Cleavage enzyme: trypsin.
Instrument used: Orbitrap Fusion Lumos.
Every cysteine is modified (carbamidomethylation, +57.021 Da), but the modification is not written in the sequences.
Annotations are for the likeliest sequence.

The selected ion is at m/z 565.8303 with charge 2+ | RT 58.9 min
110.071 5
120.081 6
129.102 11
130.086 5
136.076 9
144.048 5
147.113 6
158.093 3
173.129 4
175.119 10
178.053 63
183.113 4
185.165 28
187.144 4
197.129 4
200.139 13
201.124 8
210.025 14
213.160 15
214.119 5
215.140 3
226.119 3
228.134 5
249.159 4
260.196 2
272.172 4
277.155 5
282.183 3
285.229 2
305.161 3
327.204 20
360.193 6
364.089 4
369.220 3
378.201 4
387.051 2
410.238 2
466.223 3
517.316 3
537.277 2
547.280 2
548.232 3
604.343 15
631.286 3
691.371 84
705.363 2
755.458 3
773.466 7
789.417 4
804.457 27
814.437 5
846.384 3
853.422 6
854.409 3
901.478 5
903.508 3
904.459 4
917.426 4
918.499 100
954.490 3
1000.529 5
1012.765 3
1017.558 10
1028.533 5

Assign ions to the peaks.
158.093 [y1-NH3] | 173.129 [internal IS-CO] | 175.119 [y1] | 183.113 [internal IS-H2O] | 185.165 [a2] | 200.139 [internal NI-CO] | 201.124 [internal IS] | 213.160 [b2] | 214.119 [internal VN] | 228.134 [internal NI] | 327.204 [b3] | 517.316 [y5] | 604.343 [y6] | 691.371 [y7] | 804.457 [y8] | 901.478 [y9-NH3] | 918.499 [y9] | 1000.529 [y10-NH3] | 1017.558 [y10]

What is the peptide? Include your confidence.
IVNISSTAGIR (prob. 99%)

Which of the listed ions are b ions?
b2 and b3.

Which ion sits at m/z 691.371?
At m/z 691.371 the ion is y7, which denotes the last 7 residues (SSTAGIR), charge 1+.

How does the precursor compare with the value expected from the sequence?
By calculation the m/z is 565.8300, which means an error of +0.5 ppm.